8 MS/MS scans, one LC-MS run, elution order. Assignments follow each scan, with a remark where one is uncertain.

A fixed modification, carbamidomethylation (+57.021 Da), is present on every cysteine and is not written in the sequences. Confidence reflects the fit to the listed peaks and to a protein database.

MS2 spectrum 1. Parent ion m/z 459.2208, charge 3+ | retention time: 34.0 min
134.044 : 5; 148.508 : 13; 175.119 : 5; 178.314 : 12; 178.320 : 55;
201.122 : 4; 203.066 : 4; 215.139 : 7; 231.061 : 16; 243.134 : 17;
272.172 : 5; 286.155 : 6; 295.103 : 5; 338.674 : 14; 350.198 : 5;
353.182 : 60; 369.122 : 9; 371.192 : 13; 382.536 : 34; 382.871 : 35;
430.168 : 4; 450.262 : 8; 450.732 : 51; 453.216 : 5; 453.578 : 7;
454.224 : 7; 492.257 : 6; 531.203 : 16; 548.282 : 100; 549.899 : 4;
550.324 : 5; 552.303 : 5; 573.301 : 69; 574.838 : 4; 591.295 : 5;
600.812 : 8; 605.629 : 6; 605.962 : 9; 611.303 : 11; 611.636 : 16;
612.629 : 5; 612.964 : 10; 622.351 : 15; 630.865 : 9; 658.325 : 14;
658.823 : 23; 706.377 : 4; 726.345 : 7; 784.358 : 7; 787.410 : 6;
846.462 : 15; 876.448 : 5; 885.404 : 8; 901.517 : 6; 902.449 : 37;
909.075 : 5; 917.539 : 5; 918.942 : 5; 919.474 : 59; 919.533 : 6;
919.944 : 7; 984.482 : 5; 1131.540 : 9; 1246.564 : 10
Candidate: DDPEGRPTVFDK
Chance of being right: 99%
Modifications: none
Chemical formula: C59H90N16O22
Share of listed intensity explained: 25%
Bond coverage: 8 of 11
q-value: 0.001
Measured neutral mass: 1374.641 Da
Peaks accounted for:
134.044 : 5 none; 148.508 : 13 none; 175.119 : 5 none; 178.314 : 12 none; 178.320 : 55 none;
201.122 : 4 none; 203.066 : 4 a2; 215.139 : 7 none; 231.061 : 16 b2; 243.134 : 17 none;
272.172 : 5 none; 286.155 : 6 none; 295.103 : 5 none; 338.674 : 14 none; 350.198 : 5 none;
353.182 : 60 none; 369.122 : 9 none; 371.192 : 13 none; 382.536 : 34 y10+++; 382.871 : 35 y10+++ isotope;
430.168 : 4 none; 450.262 : 8 none; 450.732 : 51 none; 453.216 : 5 parent-H2O+++; 453.578 : 7 none;
454.224 : 7 none; 492.257 : 6 z4; 531.203 : 16 c5; 548.282 : 100 none; 549.899 : 4 none;
550.324 : 5 none; 552.303 : 5 none; 573.301 : 69 y10++; 574.838 : 4 none; 591.295 : 5 none;
600.812 : 8 none; 605.629 : 6 none; 605.962 : 9 none; 611.303 : 11 none; 611.636 : 16 none;
612.629 : 5 none; 612.964 : 10 none; 622.351 : 15 none; 630.865 : 9 none; 658.325 : 14 none;
658.823 : 23 none; 706.377 : 4 y6; 726.345 : 7 none; 784.358 : 7 c7; 787.410 : 6 none;
846.462 : 15 z7; 876.448 : 5 none; 885.404 : 8 c8; 901.517 : 6 none; 902.449 : 37 none;
909.075 : 5 none; 917.539 : 5 none; 918.942 : 5 none; 919.474 : 59 none; 919.533 : 6 none;
919.944 : 7 none; 984.482 : 5 c9; 1131.540 : 9 c10; 1246.564 : 10 c11

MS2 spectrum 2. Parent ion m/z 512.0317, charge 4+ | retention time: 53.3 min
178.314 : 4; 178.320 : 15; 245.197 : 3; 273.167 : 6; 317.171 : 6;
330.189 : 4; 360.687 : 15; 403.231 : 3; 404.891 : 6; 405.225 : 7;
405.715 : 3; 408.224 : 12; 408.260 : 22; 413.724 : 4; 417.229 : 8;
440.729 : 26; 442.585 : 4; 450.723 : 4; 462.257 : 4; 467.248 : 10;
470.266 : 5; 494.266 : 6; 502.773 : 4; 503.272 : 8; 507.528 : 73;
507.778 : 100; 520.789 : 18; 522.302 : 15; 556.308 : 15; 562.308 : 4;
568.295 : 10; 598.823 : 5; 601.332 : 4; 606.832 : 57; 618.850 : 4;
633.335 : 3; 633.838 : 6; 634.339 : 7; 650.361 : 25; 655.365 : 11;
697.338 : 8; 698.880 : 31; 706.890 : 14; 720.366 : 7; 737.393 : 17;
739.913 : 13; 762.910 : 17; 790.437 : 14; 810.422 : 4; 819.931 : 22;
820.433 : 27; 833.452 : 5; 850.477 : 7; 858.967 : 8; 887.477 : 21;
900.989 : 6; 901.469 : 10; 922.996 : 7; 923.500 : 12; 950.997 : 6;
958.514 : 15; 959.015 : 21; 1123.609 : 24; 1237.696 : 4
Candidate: KVYNQSLTATLIETHGAAK
Chance of being right: 99%
Modifications: none
Chemical formula: C90H149N25O29
Share of listed intensity explained: 92%
Bond coverage: 18 of 18
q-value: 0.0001
Measured neutral mass: 2044.098 Da
Peaks accounted for:
178.314 : 4 none; 178.320 : 15 none; 245.197 : 3 c2; 273.167 : 6 z3; 317.171 : 6 b5++;
330.189 : 4 z4; 360.687 : 15 b6++; 403.231 : 3 none; 404.891 : 6 y12+++; 405.225 : 7 y12+++ isotope;
405.715 : 3 z8++; 408.224 : 12 b7-H2O++; 408.260 : 22 c3; 413.724 : 4 y8++; 417.229 : 8 b7++;
440.729 : 26 none; 442.585 : 4 y13+++; 450.723 : 4 none; 462.257 : 4 z9++; 467.248 : 10 z5;
470.266 : 5 y9++; 494.266 : 6 b9-H2O++; 502.773 : 4 none; 503.272 : 8 b9++; 507.528 : 73 parent-H2O++++;
507.778 : 100 parent-NH3++++; 520.789 : 18 y10++; 522.302 : 15 c4; 556.308 : 15 y11++; 562.308 : 4 c10++;
568.295 : 10 z6; 598.823 : 5 z12++; 601.332 : 4 b11-H2O++; 606.832 : 57 y12++; 618.850 : 4 c11++;
633.335 : 3 b5; 633.838 : 6 none; 634.339 : 7 z18+++; 650.361 : 25 c5; 655.365 : 11 z13++;
697.338 : 8 z7; 698.880 : 31 z14++; 706.890 : 14 y14++; 720.366 : 7 b6; 737.393 : 17 c6;
739.913 : 13 c13++; 762.910 : 17 z15++; 790.437 : 14 c14++; 810.422 : 4 z8; 819.931 : 22 z16++;
820.433 : 27 z16++ isotope; 833.452 : 5 b7; 850.477 : 7 c7; 858.967 : 8 c15++; 887.477 : 21 c16++;
900.989 : 6 none; 901.469 : 10 z17++; 922.996 : 7 c17++; 923.500 : 12 z9; 950.997 : 6 z18++;
958.514 : 15 c18++; 959.015 : 21 c18++ isotope; 1123.609 : 24 c10; 1237.696 : 4 none

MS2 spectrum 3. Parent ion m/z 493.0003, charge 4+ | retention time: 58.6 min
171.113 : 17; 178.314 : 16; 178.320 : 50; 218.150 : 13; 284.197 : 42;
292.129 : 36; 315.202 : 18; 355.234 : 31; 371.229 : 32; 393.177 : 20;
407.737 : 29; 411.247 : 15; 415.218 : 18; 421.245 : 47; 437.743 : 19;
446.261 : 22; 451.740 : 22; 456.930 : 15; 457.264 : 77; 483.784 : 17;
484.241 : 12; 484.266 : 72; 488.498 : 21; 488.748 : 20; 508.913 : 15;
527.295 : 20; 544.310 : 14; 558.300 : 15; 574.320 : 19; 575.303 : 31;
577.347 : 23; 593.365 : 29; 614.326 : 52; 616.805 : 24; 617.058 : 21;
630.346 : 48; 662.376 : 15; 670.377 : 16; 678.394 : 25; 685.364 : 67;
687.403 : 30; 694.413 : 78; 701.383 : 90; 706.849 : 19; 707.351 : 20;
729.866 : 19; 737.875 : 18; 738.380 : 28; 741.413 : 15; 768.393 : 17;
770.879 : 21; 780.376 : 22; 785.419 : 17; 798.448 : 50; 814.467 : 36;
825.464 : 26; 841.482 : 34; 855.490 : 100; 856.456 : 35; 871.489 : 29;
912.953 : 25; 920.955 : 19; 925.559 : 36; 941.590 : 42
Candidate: QHKDQLSSIDGWQIEGK
Chance of being right: 65%
Not ruled out: QHKDQLSSLDGWQIEGK [25%]
Measured neutral mass: 1967.972 Da
Peaks accounted for, assuming the first:
171.113 : 17 none; 178.314 : 16 none; 178.320 : 50 none; 218.150 : 13 none; 284.197 : 42 none;
292.129 : 36 none; 315.202 : 18 none; 355.234 : 31 none; 371.229 : 32 none; 393.177 : 20 none;
407.737 : 29 none; 411.247 : 15 c3; 415.218 : 18 none; 421.245 : 47 none; 437.743 : 19 none;
446.261 : 22 y4; 451.740 : 22 none; 456.930 : 15 none; 457.264 : 77 none; 483.784 : 17 none;
484.241 : 12 none; 484.266 : 72 none; 488.498 : 21 parent-H2O++++; 488.748 : 20 parent-H2O++++ isotope; 508.913 : 15 none;
527.295 : 20 none; 544.310 : 14 none; 558.300 : 15 z5; 574.320 : 19 y5; 575.303 : 31 none;
577.347 : 23 none; 593.365 : 29 none; 614.326 : 52 none; 616.805 : 24 none; 617.058 : 21 none;
630.346 : 48 none; 662.376 : 15 none; 670.377 : 16 none; 678.394 : 25 none; 685.364 : 67 none;
687.403 : 30 none; 694.413 : 78 none; 701.383 : 90 none; 706.849 : 19 c12++; 707.351 : 20 c12++ isotope;
729.866 : 19 none; 737.875 : 18 none; 738.380 : 28 none; 741.413 : 15 none; 768.393 : 17 none;
770.879 : 21 c13++; 780.376 : 22 z14++; 785.419 : 17 none; 798.448 : 50 none; 814.467 : 36 none;
825.464 : 26 none; 841.482 : 34 none; 855.490 : 100 none; 856.456 : 35 none; 871.489 : 29 none;
912.953 : 25 z16++; 920.955 : 19 y16++; 925.559 : 36 none; 941.590 : 42 none
Apparently also in the isolation window: IGIASLDAPK [z=2] - b2 171.11, b3 284.20, y3 315.20, b4 355.23, y6 630.35, b7 670.38, y7 701.38, b8 741.41, y8 814.47, y9 871.49

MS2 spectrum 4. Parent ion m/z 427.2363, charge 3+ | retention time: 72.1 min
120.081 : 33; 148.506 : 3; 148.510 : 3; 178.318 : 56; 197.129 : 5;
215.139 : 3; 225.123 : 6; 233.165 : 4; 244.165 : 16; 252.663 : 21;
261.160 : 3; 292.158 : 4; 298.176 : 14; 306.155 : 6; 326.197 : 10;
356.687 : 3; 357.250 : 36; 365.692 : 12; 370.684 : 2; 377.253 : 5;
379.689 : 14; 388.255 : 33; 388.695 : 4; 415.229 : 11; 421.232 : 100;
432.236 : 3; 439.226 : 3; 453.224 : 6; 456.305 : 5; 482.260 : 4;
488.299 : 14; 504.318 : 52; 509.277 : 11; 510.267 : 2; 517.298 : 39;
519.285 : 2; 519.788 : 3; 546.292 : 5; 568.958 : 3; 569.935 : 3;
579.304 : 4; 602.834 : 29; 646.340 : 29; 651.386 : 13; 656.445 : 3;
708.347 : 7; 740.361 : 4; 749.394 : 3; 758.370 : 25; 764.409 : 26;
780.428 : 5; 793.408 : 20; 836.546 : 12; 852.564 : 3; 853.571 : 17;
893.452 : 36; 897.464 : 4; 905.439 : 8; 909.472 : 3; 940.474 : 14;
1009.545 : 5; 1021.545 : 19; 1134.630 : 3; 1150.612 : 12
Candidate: ELKEEFFLPK
Chance of being right: 99%
Modifications: none
Chemical formula: C62H94N12O17
Share of listed intensity explained: 72%
Bond coverage: 9 of 9
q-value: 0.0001
Measured neutral mass: 1278.687 Da
Peaks accounted for:
120.081 : 33 imm F; 148.506 : 3 none; 148.510 : 3 none; 178.318 : 56 none; 197.129 : 5 none;
215.139 : 3 a2; 225.123 : 6 b2-H2O; 233.165 : 4 internal-FL-CO; 244.165 : 16 y2; 252.663 : 21 y4++;
261.160 : 3 internal-FL; 292.158 : 4 none; 298.176 : 14 none; 306.155 : 6 b5-H2O++; 326.197 : 10 y5++;
356.687 : 3 none; 357.250 : 36 y3; 365.692 : 12 none; 370.684 : 2 none; 377.253 : 5 none;
379.689 : 14 b6-H2O++; 388.255 : 33 c3; 388.695 : 4 b6++; 415.229 : 11 none; 421.232 : 100 parent-H2O+++;
432.236 : 3 none; 439.226 : 3 none; 453.224 : 6 b7-H2O++; 456.305 : 5 none; 482.260 : 4 b4-H2O;
488.299 : 14 z4; 504.318 : 52 y4; 509.277 : 11 none; 510.267 : 2 none; 517.298 : 39 c4;
519.285 : 2 y8++; 519.788 : 3 y8++ isotope; 546.292 : 5 none; 568.958 : 3 none; 569.935 : 3 none;
579.304 : 4 none; 602.834 : 29 none; 646.340 : 29 c5; 651.386 : 13 y5; 656.445 : 3 none;
708.347 : 7 none; 740.361 : 4 none; 749.394 : 3 none; 758.370 : 25 b6-H2O; 764.409 : 26 z6;
780.428 : 5 y6; 793.408 : 20 c6; 836.546 : 12 none; 852.564 : 3 none; 853.571 : 17 none;
893.452 : 36 z7; 897.464 : 4 none; 905.439 : 8 b7-H2O; 909.472 : 3 y7; 940.474 : 14 c7;
1009.545 : 5 none; 1021.545 : 19 z8; 1134.630 : 3 z9; 1150.612 : 12 c9

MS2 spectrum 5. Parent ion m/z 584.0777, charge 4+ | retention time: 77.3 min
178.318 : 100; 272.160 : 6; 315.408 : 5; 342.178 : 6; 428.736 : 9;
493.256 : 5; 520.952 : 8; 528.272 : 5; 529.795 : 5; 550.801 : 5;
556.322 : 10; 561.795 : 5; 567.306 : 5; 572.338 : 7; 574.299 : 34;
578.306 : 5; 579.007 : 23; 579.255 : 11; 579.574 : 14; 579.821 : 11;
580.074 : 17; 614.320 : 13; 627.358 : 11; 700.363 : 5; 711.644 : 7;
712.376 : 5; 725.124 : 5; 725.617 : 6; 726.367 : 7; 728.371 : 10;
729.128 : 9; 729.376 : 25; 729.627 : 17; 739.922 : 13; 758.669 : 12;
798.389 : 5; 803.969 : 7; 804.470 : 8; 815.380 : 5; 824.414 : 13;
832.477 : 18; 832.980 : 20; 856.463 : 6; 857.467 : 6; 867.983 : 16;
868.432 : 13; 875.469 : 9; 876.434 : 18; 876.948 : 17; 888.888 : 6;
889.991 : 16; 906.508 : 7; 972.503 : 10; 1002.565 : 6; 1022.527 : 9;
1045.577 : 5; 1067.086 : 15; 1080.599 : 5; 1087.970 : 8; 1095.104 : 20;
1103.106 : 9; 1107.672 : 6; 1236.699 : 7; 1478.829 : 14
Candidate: QAVAHLIPFIELEKGDKPEAK
Chance of being right: 99%
Modifications: none
Chemical formula: C107H173N27O31
Share of listed intensity explained: 39%
Bond coverage: 11 of 20
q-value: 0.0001
Measured neutral mass: 2332.282 Da
Peaks accounted for:
178.318 : 100 none; 272.160 : 6 none; 315.408 : 5 none; 342.178 : 6 none; 428.736 : 9 z8++;
493.256 : 5 z9++; 520.952 : 8 none; 528.272 : 5 none; 529.795 : 5 none; 550.801 : 5 none;
556.322 : 10 z5; 561.795 : 5 none; 567.306 : 5 none; 572.338 : 7 y5; 574.299 : 34 none;
578.306 : 5 none; 579.007 : 23 none; 579.255 : 11 none; 579.574 : 14 parent-H2O++++; 579.821 : 11 parent-NH3++++;
580.074 : 17 parent-NH3++++ isotope; 614.320 : 13 z11++; 627.358 : 11 none; 700.363 : 5 none; 711.644 : 7 none;
712.376 : 5 none; 725.124 : 5 none; 725.617 : 6 none; 726.367 : 7 none; 728.371 : 10 z7;
729.128 : 9 none; 729.376 : 25 z7+H; 729.627 : 17 none; 739.922 : 13 c13++; 758.669 : 12 none;
798.389 : 5 none; 803.969 : 7 c14++; 804.470 : 8 c14++ isotope; 815.380 : 5 none; 824.414 : 13 none;
832.477 : 18 c15++; 832.980 : 20 c15++ isotope; 856.463 : 6 z8; 857.467 : 6 y15++; 867.983 : 16 none;
868.432 : 13 none; 875.469 : 9 none; 876.434 : 18 none; 876.948 : 17 none; 888.888 : 6 none;
889.991 : 16 c16++; 906.508 : 7 none; 972.503 : 10 none; 1002.565 : 6 c18++; 1022.527 : 9 none;
1045.577 : 5 none; 1067.086 : 15 c19++; 1080.599 : 5 none; 1087.970 : 8 none; 1095.104 : 20 z20++;
1103.106 : 9 y20++; 1107.672 : 6 c10; 1236.699 : 7 c11; 1478.829 : 14 c13

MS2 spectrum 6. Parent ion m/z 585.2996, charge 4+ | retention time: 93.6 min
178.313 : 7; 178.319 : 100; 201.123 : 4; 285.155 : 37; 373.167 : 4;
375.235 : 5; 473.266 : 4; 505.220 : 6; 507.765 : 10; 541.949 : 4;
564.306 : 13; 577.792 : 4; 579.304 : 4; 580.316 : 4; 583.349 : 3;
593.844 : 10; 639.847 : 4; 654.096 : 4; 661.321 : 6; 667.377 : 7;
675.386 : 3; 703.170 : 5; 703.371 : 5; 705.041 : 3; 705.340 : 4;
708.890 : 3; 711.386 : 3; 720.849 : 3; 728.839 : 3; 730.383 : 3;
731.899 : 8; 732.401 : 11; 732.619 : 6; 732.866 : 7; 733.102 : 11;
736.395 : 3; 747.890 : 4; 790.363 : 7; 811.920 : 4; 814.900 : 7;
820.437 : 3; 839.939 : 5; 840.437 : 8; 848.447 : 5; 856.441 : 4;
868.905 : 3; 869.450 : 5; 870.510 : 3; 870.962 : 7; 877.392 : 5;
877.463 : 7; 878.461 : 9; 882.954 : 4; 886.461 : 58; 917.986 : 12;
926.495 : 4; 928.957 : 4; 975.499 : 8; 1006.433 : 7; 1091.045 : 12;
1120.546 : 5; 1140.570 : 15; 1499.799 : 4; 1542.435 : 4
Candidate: WWDRESEFKPLHDINPLR
Chance of being right: 99%
Modifications: none
Chemical formula: C108H156N30O29
Share of listed intensity explained: 26%
Bond coverage: 11 of 17
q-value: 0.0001
Measured neutral mass: 2337.169 Da
Peaks accounted for:
178.313 : 7 none; 178.319 : 100 none; 201.123 : 4 none; 285.155 : 37 none; 373.167 : 4 b2;
375.235 : 5 none; 473.266 : 4 none; 505.220 : 6 c3; 507.765 : 10 none; 541.949 : 4 none;
564.306 : 13 none; 577.792 : 4 none; 579.304 : 4 none; 580.316 : 4 none; 583.349 : 3 none;
593.844 : 10 z10++; 639.847 : 4 none; 654.096 : 4 none; 661.321 : 6 c4; 667.377 : 7 z11++;
675.386 : 3 y11++; 703.170 : 5 none; 703.371 : 5 none; 705.041 : 3 none; 705.340 : 4 none;
708.890 : 3 none; 711.386 : 3 z6; 720.849 : 3 none; 728.839 : 3 none; 730.383 : 3 none;
731.899 : 8 z12++; 732.401 : 11 z12++ isotope; 732.619 : 6 none; 732.866 : 7 none; 733.102 : 11 none;
736.395 : 3 none; 747.890 : 4 none; 790.363 : 7 c5; 811.920 : 4 none; 814.900 : 7 c12++;
820.437 : 3 none; 839.939 : 5 z14++; 840.437 : 8 z14++ isotope; 848.447 : 5 z7; 856.441 : 4 none;
868.905 : 3 none; 869.450 : 5 none; 870.510 : 3 none; 870.962 : 7 none; 877.392 : 5 c6;
877.463 : 7 none; 878.461 : 9 none; 882.954 : 4 none; 886.461 : 58 none; 917.986 : 12 z15++;
926.495 : 4 none; 928.957 : 4 c14++; 975.499 : 8 z16++; 1006.433 : 7 c7; 1091.045 : 12 c17++;
1120.546 : 5 none; 1140.570 : 15 none; 1499.799 : 4 none; 1542.435 : 4 none

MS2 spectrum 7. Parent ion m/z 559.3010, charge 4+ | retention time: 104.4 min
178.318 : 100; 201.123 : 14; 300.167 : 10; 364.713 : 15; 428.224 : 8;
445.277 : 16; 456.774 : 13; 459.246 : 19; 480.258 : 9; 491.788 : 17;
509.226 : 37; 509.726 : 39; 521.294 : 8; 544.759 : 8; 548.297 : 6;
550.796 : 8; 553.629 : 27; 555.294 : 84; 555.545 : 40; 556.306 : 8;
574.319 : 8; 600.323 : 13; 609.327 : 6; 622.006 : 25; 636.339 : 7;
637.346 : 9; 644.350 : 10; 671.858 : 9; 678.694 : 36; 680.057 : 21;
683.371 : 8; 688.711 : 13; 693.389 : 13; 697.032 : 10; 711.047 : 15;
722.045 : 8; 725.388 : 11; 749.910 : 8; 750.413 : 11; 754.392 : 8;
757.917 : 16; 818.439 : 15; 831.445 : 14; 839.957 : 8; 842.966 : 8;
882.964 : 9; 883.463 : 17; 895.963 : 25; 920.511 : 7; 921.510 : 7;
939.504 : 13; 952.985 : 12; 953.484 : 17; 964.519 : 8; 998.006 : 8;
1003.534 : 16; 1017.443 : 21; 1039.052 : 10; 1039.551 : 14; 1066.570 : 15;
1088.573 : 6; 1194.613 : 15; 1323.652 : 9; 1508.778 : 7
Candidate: SLINEYRATEEAIKELQAR
Chance of being right: 99%
Modifications: none
Chemical formula: C96H160N28O33
Share of listed intensity explained: 39%
Bond coverage: 16 of 18
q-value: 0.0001
Measured neutral mass: 2233.175 Da
Peaks accounted for:
178.318 : 100 none; 201.123 : 14 b2; 300.167 : 10 none; 364.713 : 15 z6++; 428.224 : 8 none;
445.277 : 16 c4; 456.774 : 13 z8++; 459.246 : 19 none; 480.258 : 9 none; 491.788 : 17 none;
509.226 : 37 none; 509.726 : 39 none; 521.294 : 8 z9++; 544.759 : 8 none; 548.297 : 6 none;
550.796 : 8 none; 553.629 : 27 none; 555.294 : 84 none; 555.545 : 40 none; 556.306 : 8 none;
574.319 : 8 c5; 600.323 : 13 z5; 609.327 : 6 none; 622.006 : 25 none; 636.339 : 7 z11++;
637.346 : 9 none; 644.350 : 10 y11++; 671.858 : 9 z12++; 678.694 : 36 y17+++; 680.057 : 21 none;
683.371 : 8 none; 688.711 : 13 none; 693.389 : 13 none; 697.032 : 10 none; 711.047 : 15 z18+++;
722.045 : 8 none; 725.388 : 11 none; 749.910 : 8 z13++; 750.413 : 11 z13++ isotope; 754.392 : 8 c13++;
757.917 : 16 y13++; 818.439 : 15 c14++; 831.445 : 14 z14++; 839.957 : 8 none; 842.966 : 8 none;
882.964 : 9 c15++; 883.463 : 17 c15++ isotope; 895.963 : 25 z15++; 920.511 : 7 none; 921.510 : 7 none;
939.504 : 13 c16++; 952.985 : 12 z16++; 953.484 : 17 z16++ isotope; 964.519 : 8 c8; 998.006 : 8 none;
1003.534 : 16 c17++; 1017.443 : 21 none; 1039.052 : 10 c18++; 1039.551 : 14 c18++ isotope; 1066.570 : 15 none;
1088.573 : 6 none; 1194.613 : 15 c10; 1323.652 : 9 c11; 1508.778 : 7 none

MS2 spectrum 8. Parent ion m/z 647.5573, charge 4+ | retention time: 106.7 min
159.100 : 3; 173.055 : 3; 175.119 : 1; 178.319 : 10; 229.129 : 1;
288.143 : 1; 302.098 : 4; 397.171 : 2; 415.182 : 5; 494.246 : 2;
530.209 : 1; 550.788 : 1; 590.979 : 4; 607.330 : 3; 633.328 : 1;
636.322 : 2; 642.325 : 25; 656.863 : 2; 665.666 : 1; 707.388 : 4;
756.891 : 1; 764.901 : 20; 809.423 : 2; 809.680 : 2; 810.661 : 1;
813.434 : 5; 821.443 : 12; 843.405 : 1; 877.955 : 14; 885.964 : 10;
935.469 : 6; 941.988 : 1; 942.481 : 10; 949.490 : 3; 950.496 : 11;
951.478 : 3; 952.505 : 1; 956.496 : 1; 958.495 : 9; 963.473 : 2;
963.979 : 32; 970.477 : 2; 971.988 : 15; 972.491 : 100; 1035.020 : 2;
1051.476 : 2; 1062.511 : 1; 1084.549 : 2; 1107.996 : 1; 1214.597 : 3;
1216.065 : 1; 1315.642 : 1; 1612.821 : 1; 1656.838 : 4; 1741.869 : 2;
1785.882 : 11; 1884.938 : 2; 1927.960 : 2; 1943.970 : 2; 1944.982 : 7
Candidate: KPMNFGFLDFTNLDDRGHFCR
Chance of being right: 90%
Modifications: only the fixed ones
Chemical formula: C115H167N33O32S2
Share of listed intensity explained: 3%
Bond coverage: 5 of 20
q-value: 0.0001
Measured neutral mass: 2586.200 Da
Peaks accounted for:
159.100 : 3 z1; 173.055 : 3 none; 175.119 : 1 y1; 178.319 : 10 none; 229.129 : 1 none;
288.143 : 1 none; 302.098 : 4 none; 397.171 : 2 none; 415.182 : 5 none; 494.246 : 2 none;
530.209 : 1 none; 550.788 : 1 none; 590.979 : 4 none; 607.330 : 3 none; 633.328 : 1 none;
636.322 : 2 none; 642.325 : 25 none; 656.863 : 2 none; 665.666 : 1 none; 707.388 : 4 none;
756.891 : 1 none; 764.901 : 20 none; 809.423 : 2 none; 809.680 : 2 none; 810.661 : 1 none;
813.434 : 5 none; 821.443 : 12 none; 843.405 : 1 none; 877.955 : 14 none; 885.964 : 10 none;
935.469 : 6 none; 941.988 : 1 none; 942.481 : 10 none; 949.490 : 3 none; 950.496 : 11 none;
951.478 : 3 none; 952.505 : 1 c8; 956.496 : 1 none; 958.495 : 9 none; 963.473 : 2 none;
963.979 : 32 none; 970.477 : 2 none; 971.988 : 15 none; 972.491 : 100 none; 1035.020 : 2 none;
1051.476 : 2 none; 1062.511 : 1 none; 1084.549 : 2 none; 1107.996 : 1 z18++; 1214.597 : 3 c10;
1216.065 : 1 none; 1315.642 : 1 c11; 1612.821 : 1 none; 1656.838 : 4 none; 1741.869 : 2 none;
1785.882 : 11 none; 1884.938 : 2 none; 1927.960 : 2 none; 1943.970 : 2 none; 1944.982 : 7 none

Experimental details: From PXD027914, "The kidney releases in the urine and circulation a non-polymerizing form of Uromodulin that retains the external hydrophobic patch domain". The sample: organism: Homo sapiens; method: Orbitrap Fusion Lumos, trypsin digest, EThcD. The protein sample was treated with trypsin for digestion. MS/MS fragmentation: EThcD.